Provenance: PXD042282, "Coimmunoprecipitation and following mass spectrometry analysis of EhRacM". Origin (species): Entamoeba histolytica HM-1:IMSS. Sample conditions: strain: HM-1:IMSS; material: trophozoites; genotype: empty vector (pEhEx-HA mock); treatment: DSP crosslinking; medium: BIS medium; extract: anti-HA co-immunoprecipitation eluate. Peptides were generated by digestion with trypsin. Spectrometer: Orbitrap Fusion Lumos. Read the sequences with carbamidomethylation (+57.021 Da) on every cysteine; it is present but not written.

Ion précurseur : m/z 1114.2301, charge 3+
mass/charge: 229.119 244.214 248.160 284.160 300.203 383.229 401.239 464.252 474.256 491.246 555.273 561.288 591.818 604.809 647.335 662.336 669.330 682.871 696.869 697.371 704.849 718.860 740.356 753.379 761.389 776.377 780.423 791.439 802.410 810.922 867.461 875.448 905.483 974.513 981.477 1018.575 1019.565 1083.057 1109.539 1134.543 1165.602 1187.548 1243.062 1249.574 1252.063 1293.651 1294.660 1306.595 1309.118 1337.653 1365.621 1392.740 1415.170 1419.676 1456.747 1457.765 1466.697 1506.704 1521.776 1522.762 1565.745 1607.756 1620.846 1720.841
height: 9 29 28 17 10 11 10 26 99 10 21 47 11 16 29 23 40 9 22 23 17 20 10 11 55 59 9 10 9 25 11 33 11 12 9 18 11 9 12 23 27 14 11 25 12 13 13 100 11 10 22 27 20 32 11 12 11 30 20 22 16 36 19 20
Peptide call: LAPTVHATNLM[+15.9949]QVEVLTSLGDCVVNTSPETK [99%]
Mods: oxidation on M11
Formula: C142H238N38O50S2
Intensity explained: 67%
Backbone bonds with an ion: 22 of 30
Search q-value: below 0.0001
Taxon: Entamoeba histolytica
Measured neutral mass: 3339.668 Da
Order not shown by the fragments: L1-T4, V5-T8, P28-E29, T30-K31
Annotation: y2 (248.160), y4 (474.256), y5 (561.288), y6 (662.336), y7 (776.377), y8 (875.448), y9 (974.513), y10 (1134.543), y11 (1249.574), y12 (1306.595), y13 (1419.676), y14 (1506.704), y15 (1607.756), y16 (1720.841), b4 (383.229), b8 (791.439), b9 (905.483), b10 (1018.575), b11 (1165.602), b12 (1293.651), b12(2+) (647.335), b13 (1392.740), b13(2+) (696.869), b14 (1521.776), b14(2+) (761.389), b15 (1620.846), b15(2+) (810.922), b16(2+) (867.461), y4-NH3(2+) (229.119), b14-CH4SO (1457.765), b15-NH3(2+) (802.410), internal-VLTS (401.239), b13(2+) isotope (697.371), b12 isotope (1294.660)